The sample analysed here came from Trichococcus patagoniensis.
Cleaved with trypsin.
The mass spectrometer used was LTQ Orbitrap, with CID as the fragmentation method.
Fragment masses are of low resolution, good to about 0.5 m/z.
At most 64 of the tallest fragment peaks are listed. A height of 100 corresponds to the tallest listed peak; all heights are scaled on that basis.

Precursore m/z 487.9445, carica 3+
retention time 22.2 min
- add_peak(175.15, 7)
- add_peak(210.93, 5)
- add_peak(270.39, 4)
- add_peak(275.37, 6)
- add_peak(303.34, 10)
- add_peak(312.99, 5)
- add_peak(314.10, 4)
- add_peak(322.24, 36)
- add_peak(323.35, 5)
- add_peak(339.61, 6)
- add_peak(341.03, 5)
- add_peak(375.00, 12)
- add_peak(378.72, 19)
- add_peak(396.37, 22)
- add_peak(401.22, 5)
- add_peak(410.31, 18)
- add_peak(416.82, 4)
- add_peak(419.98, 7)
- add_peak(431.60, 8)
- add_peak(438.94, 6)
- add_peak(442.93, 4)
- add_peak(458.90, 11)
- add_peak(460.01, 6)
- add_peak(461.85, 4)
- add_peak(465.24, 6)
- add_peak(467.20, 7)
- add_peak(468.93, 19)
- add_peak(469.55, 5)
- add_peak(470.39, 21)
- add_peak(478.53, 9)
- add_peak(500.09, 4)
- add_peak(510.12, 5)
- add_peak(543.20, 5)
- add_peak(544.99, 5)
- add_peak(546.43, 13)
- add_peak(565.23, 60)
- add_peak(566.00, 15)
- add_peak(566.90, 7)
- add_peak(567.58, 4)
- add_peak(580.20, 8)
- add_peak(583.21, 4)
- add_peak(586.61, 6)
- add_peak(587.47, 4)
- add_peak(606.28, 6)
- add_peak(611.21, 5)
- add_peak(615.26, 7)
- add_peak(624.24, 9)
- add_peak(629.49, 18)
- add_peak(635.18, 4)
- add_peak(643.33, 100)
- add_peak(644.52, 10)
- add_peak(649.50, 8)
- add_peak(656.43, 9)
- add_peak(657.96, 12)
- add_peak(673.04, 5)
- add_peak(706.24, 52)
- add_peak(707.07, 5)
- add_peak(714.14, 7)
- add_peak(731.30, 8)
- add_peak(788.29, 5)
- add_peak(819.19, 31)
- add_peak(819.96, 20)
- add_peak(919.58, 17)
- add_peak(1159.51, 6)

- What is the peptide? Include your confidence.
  {"FGKPIYLPNEKR": "almost certain, 99%"}

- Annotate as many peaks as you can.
  175.15 (y1), 303.34 (y2), 322.24 (y5^2+), 378.72 (y6^2+), 410.31 (b7^2+), 458.90 (b8^2+), 546.43 (y4), 565.23 (y9^2+), 629.49 (y10^2+), 643.33 (y5), 657.96 (y11^2+), 706.24 (b6), 707.07 (b6 M+1), 919.58 (y7)

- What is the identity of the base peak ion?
  Peak at m/z 643.33, assigned y5: the last 5 residues (PNEKR), charge 1+.

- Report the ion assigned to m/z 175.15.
  The ion at m/z 175.15 is y1, corresponding to the last residue (R), charge 1+.

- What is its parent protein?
  1-acyl-sn-glycerol-3-phosphate acyltransferase (C8U37_10917, A0A2T5IKB8), residues 161 to 172.

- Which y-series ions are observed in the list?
  y1, y2, y4, y5, y6, y7, y9, y10 and y11.